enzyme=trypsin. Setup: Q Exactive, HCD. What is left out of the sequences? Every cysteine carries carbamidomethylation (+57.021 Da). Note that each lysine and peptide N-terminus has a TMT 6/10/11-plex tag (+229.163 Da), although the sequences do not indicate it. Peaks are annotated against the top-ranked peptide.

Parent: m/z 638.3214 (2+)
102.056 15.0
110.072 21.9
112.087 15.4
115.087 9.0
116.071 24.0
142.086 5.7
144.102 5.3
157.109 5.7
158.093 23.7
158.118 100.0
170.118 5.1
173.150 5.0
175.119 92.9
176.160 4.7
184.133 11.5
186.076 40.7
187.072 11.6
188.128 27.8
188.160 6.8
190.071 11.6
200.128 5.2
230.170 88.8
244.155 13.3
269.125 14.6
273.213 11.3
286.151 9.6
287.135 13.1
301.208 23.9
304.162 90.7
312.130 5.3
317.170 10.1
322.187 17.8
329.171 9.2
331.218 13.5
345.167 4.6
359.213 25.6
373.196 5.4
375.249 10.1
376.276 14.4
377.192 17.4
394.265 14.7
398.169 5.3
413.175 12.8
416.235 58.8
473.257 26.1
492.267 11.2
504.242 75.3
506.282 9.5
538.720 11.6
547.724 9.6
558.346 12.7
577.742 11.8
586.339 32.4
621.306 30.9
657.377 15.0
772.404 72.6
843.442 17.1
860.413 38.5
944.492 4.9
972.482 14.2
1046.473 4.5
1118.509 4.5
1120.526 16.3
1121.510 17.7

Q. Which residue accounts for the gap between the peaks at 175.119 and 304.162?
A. The match is glutamate (E): gap 129.043, residue mass 129.043.

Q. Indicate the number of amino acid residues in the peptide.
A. A total of 10 residues.

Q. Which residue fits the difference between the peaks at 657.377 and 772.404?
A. The gap amounts to 115.027; the matching residue is aspartate (D) at residue mass 115.027.

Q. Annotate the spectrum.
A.
175.119 → y1 +R
304.162 → y2 +E
504.242 → y4 +AE
860.413 → y8
301.208 → b1 +A
416.235 → b2 +D
473.257 → b3 +G
586.339 → b4 +L
657.377 → b5 +A
772.404 → b6 +D
843.442 → b7 +A
972.482 → b8 +E
157.109 → y1-H2O
158.093 → y1-NH3
286.151 → y2-H2O
287.135 → y2-NH3
273.213 → a1
558.346 → a4
944.492 → a8
187.072 → AD internal
102.056 → imm(E)
112.087 → imm(R-NH3)
230.170 → cleaved tag

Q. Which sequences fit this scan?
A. ADGLADAEER (confidence 99%)

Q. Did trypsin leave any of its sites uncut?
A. No, none.

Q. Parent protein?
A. Myosin-4 (Myh4, Q5SX39), residues 899 to 908.